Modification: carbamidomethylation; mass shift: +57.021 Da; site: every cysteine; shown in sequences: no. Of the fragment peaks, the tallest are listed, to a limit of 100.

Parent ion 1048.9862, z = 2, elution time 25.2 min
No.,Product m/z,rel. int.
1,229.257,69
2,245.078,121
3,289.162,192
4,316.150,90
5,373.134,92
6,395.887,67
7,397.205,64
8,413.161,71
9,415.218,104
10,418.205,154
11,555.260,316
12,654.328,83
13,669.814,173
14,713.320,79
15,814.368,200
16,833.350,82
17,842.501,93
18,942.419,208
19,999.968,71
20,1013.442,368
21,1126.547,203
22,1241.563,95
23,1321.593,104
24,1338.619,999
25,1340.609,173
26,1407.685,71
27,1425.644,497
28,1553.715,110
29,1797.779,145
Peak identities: {"y11": 1338.619, "y12": 1425.644, "y8": 1013.442, "y4": 555.260, "y7": 942.419, "y9": 1126.547, "y6": 814.368, "y2": 289.162, "y11(2+)": 669.814, "y3": 418.205, "y15": 1797.779, "internal-DE": 245.078, "y13": 1553.715, "y11-NH3": 1321.593, "b4": 415.218, "y10": 1241.563, "internal-DEQ": 373.134, "internal-SID": 316.150, "y5": 654.328, "y12(2+)": 713.320, "b4-H2O": 397.205}
Best candidate: VSIDEQSPDIAQCVHENR 99%
Modifications: only the fixed ones | Molecular formula: C85H137N27O33S | Error: -0.7 ppm | Bonds covered: 14 of 17 | Order not fixed by the main ion series: V1-I3, N17-R18

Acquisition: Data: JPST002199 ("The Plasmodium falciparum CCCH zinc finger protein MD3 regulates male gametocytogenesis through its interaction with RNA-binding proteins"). The sample: organism: Plasmodium falciparum. Protease for the digest: trypsin. Fragmentation was done with HCD.